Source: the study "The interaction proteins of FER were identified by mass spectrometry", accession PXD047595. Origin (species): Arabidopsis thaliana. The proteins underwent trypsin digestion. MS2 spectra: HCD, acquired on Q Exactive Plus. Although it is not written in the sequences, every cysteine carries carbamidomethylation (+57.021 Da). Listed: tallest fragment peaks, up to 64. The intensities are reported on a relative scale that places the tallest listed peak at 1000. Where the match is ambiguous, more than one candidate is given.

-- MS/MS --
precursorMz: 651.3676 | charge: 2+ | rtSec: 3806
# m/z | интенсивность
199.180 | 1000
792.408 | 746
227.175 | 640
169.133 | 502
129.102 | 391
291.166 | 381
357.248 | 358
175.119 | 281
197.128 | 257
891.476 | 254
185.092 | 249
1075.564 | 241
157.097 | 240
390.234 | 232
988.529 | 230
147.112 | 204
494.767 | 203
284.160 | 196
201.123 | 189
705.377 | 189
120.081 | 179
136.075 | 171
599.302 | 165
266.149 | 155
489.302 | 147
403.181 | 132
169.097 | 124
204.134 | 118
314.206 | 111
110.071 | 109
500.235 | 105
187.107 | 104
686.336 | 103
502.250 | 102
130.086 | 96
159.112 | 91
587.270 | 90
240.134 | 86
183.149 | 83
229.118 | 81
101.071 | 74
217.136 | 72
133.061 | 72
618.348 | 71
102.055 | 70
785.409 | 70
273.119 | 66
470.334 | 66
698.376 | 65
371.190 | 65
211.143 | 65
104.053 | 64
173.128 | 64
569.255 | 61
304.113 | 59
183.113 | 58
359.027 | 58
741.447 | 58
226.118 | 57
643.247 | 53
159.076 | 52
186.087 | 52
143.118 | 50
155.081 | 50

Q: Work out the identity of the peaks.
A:
147.11,y1 +K
204.13,y2 +G
291.17,y3 +S
390.23,y4 +V
489.30,y5 +V
618.35,y6 +E
705.38,y7 +S
792.41,y8 +S
891.48,y9 +V
988.53,y10 +P
494.77,y10^2
1075.56,y11 +S
227.18,b2 +IL
314.21,b3 +S
129.10,y1-H2O
130.09,y1-NH3
187.11,y2-NH3
199.18,a2
157.10,internal-SP-CO
169.13,internal-PV-CO
173.13,internal-LS-CO
183.11,internal-LS-H2O
185.09,internal-SP
197.13,internal-PV
201.12,internal-LS
229.12,internal-EV
266.15,internal-SPV-H2O
284.16,internal-SPV
304.11,internal-SSE
371.19,internal-SPVS
403.18,internal-VSSE
500.24,internal-PVSSE
599.30,internal-PVSSEV
102.06,immonium E

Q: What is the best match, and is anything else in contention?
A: ILSPVSSEVVSGK
Confidence: very high, 99%

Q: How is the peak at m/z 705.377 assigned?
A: The ion at m/z 705.377 is y7, corresponding to the last 7 residues (SEVVSGK), charge 1+.

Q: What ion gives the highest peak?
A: The ion observed at m/z 199.180 is a2. It represents the first 2 residues (IL), charge 1+, minus CO.

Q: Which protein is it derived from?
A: Probable receptor-like protein kinase At5g24010 (At5g24010, Q9FLW0), residues 392 to 404 (shared; other genes: 2).